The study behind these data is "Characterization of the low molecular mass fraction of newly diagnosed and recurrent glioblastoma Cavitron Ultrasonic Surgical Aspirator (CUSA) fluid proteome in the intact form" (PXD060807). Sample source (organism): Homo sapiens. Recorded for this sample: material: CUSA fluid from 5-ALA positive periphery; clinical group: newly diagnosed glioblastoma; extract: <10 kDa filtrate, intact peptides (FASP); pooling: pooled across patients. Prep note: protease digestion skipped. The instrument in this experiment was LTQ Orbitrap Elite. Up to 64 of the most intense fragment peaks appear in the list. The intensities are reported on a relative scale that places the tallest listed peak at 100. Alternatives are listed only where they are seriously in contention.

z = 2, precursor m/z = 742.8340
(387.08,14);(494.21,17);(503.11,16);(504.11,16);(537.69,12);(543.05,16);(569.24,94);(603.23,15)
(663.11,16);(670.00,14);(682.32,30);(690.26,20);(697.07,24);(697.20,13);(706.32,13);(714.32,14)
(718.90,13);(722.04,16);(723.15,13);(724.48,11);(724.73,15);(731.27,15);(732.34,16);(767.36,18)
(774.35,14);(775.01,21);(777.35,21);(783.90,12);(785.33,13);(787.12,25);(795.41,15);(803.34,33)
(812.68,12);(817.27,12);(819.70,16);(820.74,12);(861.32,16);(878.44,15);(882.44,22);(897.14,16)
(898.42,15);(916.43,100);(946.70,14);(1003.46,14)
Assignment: SEAEDASLLSFMQG, good, 90%
PTMs: none
Formula: C62H97N15O25S
Intensity explained: 44%
Backbone bonds with an ion: 5 of 13
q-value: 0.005
Source protein: Apolipoprotein C-III (APOC3, P02656)
Residues: 21-34
Measured neutral mass: 1483.653 Da
Order not fixed by the main ion series: S1-A6, F11-G14
What each peak is:
(387.08,14) [n/a];(494.21,17) [internal SFMQ];(503.11,16) [n/a];(504.11,16) [n/a];(537.69,12) [n/a];(543.05,16) [n/a];(569.24,94) [y5];(603.23,15) [b6]
(663.11,16) [n/a];(670.00,14) [n/a];(682.32,30) [y6];(690.26,20) [b7];(697.07,24) [n/a];(697.20,13) [n/a];(706.32,13) [n/a];(714.32,14) [n/a]
(718.90,13) [n/a];(722.04,16) [n/a];(723.15,13) [n/a];(724.48,11) [n/a];(724.73,15) [n/a];(731.27,15) [n/a];(732.34,16) [n/a];(767.36,18) [n/a]
(774.35,14) [n/a];(775.01,21) [n/a];(777.35,21) [n/a];(783.90,12) [n/a];(785.33,13) [b8-H2O];(787.12,25) [n/a];(795.41,15) [y7];(803.34,33) [b8]
(812.68,12) [n/a];(817.27,12) [n/a];(819.70,16) [n/a];(820.74,12) [n/a];(861.32,16) [n/a];(878.44,15) [n/a];(882.44,22) [y8];(897.14,16) [n/a]
(898.42,15) [b9-H2O];(916.43,100) [b9];(946.70,14) [n/a];(1003.46,14) [b10]